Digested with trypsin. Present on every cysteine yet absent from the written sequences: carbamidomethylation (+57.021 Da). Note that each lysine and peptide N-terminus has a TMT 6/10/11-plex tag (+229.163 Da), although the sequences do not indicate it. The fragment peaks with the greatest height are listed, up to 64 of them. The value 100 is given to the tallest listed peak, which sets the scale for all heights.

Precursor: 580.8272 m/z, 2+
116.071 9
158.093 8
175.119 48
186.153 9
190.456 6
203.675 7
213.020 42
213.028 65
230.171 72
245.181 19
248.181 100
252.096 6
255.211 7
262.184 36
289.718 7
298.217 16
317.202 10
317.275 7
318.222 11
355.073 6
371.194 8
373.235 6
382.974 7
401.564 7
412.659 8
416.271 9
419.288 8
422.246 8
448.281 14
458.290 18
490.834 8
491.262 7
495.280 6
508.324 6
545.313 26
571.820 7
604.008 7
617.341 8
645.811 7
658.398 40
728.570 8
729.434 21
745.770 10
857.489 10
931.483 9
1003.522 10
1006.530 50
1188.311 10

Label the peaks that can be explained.
| m/z | ion |
|---|---|
| 175.119 | y1 |
| 317.202 | b1 |
| 416.271 | b2 |
| 545.313 | b3 |
| 658.398 | b4 |
| 729.434 | b5 |
| 857.489 | b6 |
| 158.093 | y1-NH3 |
| 571.820 | p-H2O²⁺ |
| 230.171 | cleaved tag |

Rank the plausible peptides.
SVELAQER
ID confidence: near certain, 99%

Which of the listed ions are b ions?
b1, b2, b3, b4, b5 and b6.